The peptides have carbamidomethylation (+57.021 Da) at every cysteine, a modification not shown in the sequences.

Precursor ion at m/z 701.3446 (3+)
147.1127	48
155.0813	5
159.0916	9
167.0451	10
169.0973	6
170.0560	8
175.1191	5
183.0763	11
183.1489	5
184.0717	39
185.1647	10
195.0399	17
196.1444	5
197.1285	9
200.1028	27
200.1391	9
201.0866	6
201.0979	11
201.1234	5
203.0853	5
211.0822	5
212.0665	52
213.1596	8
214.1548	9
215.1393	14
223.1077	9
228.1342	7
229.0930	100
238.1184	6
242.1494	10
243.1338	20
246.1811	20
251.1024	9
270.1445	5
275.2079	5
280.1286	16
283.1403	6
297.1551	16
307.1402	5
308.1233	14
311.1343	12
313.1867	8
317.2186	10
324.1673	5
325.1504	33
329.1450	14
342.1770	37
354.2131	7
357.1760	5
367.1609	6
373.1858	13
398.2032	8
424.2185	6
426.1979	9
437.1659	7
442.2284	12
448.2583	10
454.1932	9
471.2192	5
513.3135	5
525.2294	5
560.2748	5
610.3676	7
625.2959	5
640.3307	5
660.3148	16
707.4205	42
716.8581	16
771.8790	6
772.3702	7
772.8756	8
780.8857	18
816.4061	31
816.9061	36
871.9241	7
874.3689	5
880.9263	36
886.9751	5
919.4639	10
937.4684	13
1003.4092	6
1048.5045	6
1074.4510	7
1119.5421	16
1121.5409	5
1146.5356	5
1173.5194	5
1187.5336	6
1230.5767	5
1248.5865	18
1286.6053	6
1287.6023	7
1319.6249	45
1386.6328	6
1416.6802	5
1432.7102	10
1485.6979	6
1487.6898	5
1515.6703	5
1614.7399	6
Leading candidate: NNLEAQIAEAEERGEMAVK 0.99
Calculated mass: 2101.0110 Da | Matched intensity: 65% | Bond coverage: 14 of 18 | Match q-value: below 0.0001 | Observed mass: 2101.012 Da
Fragment annotation: 229.0930 [b2] | 212.0665 [b2-17] | 147.1127 [y1] | 1319.6249 [y12] | 342.1770 [b3] | 880.9263 [y16^2] | 816.9061 [y15^2 13C] | 325.1504 [b3-17] | 816.4061 [y15^2] | 200.1028 [int AQ] | 246.1811 [y2] | 243.1338 [int LE] | 780.8857 [y14^2] | 1248.5865 [y11] | 716.8581 [y13^2] | 1119.5421 [y10] | 660.3148 [y12^2] | 329.1450 [int EAQ] | 215.1393 [int LE-28] | 937.4684 [y17^2] | 442.2284 [int LEAQ] | 311.1343 [int EAQ-18] | 201.0979 [a2] | 183.0763 [int EA-18] | 1432.7102 [y13] | 448.2583 [y4] | 242.1494 [int QI] | 919.4639 [y8] | 317.2186 [y3] | 454.1932 [b4-17] | 214.1548 [int QI-28] | 200.1391 [int NL-28] | 313.1867 [int AQI] | 772.8756 [y14-17^2 13C] | 871.9241 [y16-18^2] | 772.3702 [y14-17^2] | 228.1342 [int NL] | 201.0866 [int EA] | 1048.5045 [y9] | 771.8790 [y14-18^2] | 324.1673 [b3-18] | 357.1760 [int NLE] | 560.2748 [y10^2] | 203.0853 [int MA] | 211.0822 [b2-18] | 525.2294 [b5-17] | 1230.5767 [y11-18] | 471.2192 [b4]

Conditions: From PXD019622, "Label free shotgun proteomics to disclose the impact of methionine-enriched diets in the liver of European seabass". This sample is of Dicentrarchus labrax origin. Experimental condition: material: liver; time: 85 days of feeding. Digested with trypsin. Spectra from Q Exactive.